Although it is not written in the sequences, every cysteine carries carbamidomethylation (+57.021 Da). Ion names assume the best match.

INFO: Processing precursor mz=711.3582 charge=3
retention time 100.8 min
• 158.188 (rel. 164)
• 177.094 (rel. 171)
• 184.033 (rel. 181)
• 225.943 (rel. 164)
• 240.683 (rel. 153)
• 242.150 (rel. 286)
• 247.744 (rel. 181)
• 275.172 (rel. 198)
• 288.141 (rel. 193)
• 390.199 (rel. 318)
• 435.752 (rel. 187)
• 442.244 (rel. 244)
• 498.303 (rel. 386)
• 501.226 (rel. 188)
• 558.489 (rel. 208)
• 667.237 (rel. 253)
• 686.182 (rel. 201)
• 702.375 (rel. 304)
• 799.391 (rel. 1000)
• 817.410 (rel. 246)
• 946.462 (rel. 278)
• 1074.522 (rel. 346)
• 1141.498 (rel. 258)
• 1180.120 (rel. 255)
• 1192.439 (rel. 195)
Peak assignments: 275.172 (y2); 390.199 (y3); 702.375 (y6); 817.410 (y7); 498.303 (b4); 799.391 (b7); 946.462 (b8); 1074.522 (b9); 501.226 (y4-NH3); 242.150 (QL internal)
Best hit: RLLDGEDFQLQDALQDQK
Certainty: 90%
Runners-up: -
PTMs: none
Formula: C91H146N26O33
Error: -0.8 ppm
Intensity explained: 54%
Bonds covered: 8 of 17
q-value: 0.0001
Protein: Keratin 18a, tandem duplicate 1 (LOC115585319, A0A671U6B7)
Location: 383-400
Taxon: Sparus aurata
Precursor neutral mass: 2131.053 Da

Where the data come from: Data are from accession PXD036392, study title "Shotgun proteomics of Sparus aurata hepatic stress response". Origin (species): Sparus aurata. Sample conditions: material: liver; trial: overcrowding; time: 54 days. The proteins underwent trypsin digestion. Run on Q Exactive.